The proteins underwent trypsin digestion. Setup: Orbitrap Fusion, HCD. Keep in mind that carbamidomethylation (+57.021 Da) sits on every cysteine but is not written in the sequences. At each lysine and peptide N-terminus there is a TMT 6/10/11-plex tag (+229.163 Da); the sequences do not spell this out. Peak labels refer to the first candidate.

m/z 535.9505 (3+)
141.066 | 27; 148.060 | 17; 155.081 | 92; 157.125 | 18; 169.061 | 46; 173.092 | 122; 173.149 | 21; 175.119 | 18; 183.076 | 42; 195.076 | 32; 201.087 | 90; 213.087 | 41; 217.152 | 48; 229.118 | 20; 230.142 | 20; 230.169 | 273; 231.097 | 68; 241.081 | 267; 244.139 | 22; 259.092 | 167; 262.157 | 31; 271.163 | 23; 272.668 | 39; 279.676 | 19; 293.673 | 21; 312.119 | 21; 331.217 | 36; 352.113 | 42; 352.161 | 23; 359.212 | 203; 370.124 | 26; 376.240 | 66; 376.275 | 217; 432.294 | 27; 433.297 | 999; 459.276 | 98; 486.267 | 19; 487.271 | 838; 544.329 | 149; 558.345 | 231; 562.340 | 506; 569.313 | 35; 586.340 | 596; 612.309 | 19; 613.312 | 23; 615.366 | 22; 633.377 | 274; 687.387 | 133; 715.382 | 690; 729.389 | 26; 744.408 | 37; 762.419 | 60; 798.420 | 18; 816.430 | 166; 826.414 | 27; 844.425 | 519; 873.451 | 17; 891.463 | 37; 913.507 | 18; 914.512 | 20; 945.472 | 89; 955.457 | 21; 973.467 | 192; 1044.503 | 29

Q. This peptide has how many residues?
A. It contains 10 residues.

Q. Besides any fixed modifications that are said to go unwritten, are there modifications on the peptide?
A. Modifications to report: none.

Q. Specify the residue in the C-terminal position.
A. K (lysine).

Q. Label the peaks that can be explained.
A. internal EA-CO (173.092); internal EA-H2O (183.076); internal EA (201.087); y2^2 (217.152); internal VE (229.118); cleaved tag (230.169); internal EE-CO (231.097); internal EE-H2O (241.081); internal EE (259.092); y3-H2O^2 (272.668); a1 (331.217); b1 (359.212); y1 (376.275); y2 (433.297); a2 (459.276); b2 (487.271); y3-H2O (544.329); a3 (558.345); y3 (562.340); b3-NH3 (569.313); b3 (586.340); y4-H2O (615.366); y4 (633.377); a4 (687.387); b4 (715.382); y5-H2O (744.408); y5 (762.419); a5 (816.430); b5-H2O (826.414); b5 (844.425); y6-H2O (873.451); y6 (891.463); a6 (945.472); b6-H2O (955.457); b6 (973.467); b7 (1044.503)

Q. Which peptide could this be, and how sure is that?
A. EQVEEEAEGK
Conf.: near certain, 99%

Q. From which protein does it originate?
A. Myosin heavy chain, muscle (Mhc, P05661), residues 1344 to 1353; number of other genes with the same peptide: 1.

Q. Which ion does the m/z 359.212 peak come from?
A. The m/z 359.212 peak is b1, meaning the first residue (E), charge 1+.